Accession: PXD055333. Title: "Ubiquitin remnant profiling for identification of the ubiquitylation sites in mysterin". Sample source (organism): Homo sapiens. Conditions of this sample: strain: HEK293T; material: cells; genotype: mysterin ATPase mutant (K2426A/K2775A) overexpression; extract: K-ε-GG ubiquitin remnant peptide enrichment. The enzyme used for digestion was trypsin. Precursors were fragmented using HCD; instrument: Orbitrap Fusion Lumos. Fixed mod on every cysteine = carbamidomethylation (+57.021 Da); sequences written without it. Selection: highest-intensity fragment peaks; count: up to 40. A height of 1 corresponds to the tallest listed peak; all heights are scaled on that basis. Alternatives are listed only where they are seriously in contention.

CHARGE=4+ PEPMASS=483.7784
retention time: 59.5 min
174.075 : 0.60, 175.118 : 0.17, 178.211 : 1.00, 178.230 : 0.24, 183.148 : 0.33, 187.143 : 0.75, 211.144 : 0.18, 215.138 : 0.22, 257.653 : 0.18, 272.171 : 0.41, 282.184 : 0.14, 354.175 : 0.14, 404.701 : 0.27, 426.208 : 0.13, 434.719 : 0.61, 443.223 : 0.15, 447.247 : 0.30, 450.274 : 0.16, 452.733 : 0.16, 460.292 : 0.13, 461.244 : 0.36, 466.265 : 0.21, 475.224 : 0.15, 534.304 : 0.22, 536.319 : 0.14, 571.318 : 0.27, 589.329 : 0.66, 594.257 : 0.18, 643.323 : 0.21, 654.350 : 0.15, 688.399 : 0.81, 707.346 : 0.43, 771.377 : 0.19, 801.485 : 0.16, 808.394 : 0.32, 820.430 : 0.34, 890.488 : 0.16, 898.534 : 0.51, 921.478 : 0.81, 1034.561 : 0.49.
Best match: TLAEHQQLIPLVEK(gg)AK [98%]
PTMs: a diglycine remnant of ubiquitin on K14
Mass error: +0.2 ppm
Matched intensity: 50%
Bond coverage: 8 of 15
Measured neutral mass: 1931.084 Da
Marked peaks:
183.15 → int IP-28
187.14 → a2
211.14 → int IP
215.14 → b2
404.70 → b7^2
443.22 → int EK(gg)A
452.73 → b8-17^2
460.29 → y3
461.24 → b8^2
571.32 → y4-18
589.33 → y4
688.40 → y5
801.49 → y6
808.39 → b7
898.53 → y7
921.48 → b8
1034.56 → b9